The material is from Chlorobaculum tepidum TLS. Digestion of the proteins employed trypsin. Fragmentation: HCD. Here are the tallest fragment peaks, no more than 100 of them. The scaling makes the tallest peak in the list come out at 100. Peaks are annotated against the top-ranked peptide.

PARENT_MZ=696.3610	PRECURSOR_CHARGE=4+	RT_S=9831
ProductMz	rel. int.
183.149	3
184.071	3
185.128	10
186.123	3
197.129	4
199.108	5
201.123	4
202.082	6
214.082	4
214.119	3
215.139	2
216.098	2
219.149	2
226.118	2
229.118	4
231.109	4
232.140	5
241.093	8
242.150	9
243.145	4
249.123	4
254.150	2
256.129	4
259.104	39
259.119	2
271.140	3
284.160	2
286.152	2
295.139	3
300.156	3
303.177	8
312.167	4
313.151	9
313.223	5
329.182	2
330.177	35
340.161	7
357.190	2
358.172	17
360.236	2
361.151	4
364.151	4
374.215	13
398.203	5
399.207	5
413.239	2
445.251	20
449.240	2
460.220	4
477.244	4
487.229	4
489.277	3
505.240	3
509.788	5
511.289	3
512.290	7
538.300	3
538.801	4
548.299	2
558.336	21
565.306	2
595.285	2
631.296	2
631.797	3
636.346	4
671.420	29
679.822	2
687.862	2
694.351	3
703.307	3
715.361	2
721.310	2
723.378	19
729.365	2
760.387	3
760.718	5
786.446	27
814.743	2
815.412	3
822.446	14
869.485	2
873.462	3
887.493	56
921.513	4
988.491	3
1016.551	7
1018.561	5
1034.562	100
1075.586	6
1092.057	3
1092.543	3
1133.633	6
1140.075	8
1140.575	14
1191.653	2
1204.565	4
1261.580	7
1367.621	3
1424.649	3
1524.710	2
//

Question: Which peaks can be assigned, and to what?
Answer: y3 +GRK (360.24) | y4 +E (489.28) | y5 +F (636.35) | y6 +S (723.38) | y7 +V (822.45) | y8 +V (921.51) | y9 +P (1018.56) | y9²⁺ (509.79) | y10 +G (1075.59) | y10²⁺ (538.30) | y20²⁺ (1140.08) | y20³⁺ (760.39) | y21³⁺ +Y (814.74) | b2 +AL (185.13) | b3 +G (242.15) | int(GPV) (254.15) | int(SFE) (364.15) | int(PFFR) (548.30) | y10²⁺+i (538.80) | y20³⁺+i (760.72) | y20²⁺+i (1140.58)

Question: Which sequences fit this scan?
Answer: ALGVYPFFRPIDDSEGPVVSFEGRK
Confidence in the match: near certain
Other candidates: none
Looks chimeric with: SGGGVFTDILAAAGR (2+, m/z 696.37): b3 (202.08) | y2 (232.14) | b4 (259.10) | y3 (303.18) | b5 (358.17) | y4 (374.22) | y5 (445.25) | b6 (505.24) | y6 (558.34) | y7 (671.42) | b8 (721.31) | y8 (786.45) | y9 (887.49) | y10 (1034.56) | y11 (1133.63)